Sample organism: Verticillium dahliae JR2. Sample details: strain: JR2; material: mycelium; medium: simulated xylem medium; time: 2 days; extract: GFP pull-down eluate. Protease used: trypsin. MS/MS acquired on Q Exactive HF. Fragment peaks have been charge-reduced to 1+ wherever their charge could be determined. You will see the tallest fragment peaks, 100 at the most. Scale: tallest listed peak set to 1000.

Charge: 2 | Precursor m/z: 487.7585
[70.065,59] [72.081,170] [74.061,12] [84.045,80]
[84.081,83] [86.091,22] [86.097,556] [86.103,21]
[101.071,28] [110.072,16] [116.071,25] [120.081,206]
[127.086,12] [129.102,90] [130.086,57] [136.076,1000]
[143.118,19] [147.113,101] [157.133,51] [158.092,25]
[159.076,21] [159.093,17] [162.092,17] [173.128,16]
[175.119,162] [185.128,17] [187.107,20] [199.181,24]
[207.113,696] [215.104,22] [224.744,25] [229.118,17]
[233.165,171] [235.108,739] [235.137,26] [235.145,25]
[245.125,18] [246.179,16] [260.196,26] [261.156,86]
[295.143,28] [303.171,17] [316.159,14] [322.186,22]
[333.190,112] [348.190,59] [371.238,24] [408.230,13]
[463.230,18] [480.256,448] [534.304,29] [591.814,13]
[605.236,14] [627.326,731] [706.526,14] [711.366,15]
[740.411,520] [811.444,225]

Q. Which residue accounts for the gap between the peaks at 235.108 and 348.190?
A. For a gap of 113.082, the match is leucine or isoleucine (L/I), with residue mass 113.084.

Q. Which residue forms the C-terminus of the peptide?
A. That is arginine (R).

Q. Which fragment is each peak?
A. 175.119 -> y1; 333.190 -> y3; 480.256 -> y4; 627.326 -> y5; 740.411 -> y6; 811.444 -> y7; 235.108 -> b2; 348.190 -> b3; 158.092 -> y1-NH3; 245.125 -> y2-NH3; 316.159 -> y3-NH3; 463.230 -> y4-NH3; 207.113 -> a2; 157.133 -> internal-AL-CO; 159.076 -> internal-AS; 185.128 -> internal-AL; 295.143 -> internal-FF; 408.230 -> internal-LFF; 86.097 -> Imm-L/I; 120.081 -> Imm-F; 136.076 -> Imm-Y

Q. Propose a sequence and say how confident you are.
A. YALFFASR
Confidence in the match: 0.99
Alternative assignments: nothing close

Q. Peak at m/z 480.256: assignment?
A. The identity of the m/z 480.256 peak is y4: the last 4 residues (FASR), charge 1+.

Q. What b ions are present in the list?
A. b2 and b3.

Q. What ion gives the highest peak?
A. The peak at m/z 136.076 is the ion Imm-Y, which here means the immonium ion of tyrosine.

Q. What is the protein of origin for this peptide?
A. Peroxisomal hydratase-dehydrogenase-epimerase (BJF96_g2464, A0A2J8FHK8), residues 25 to 32.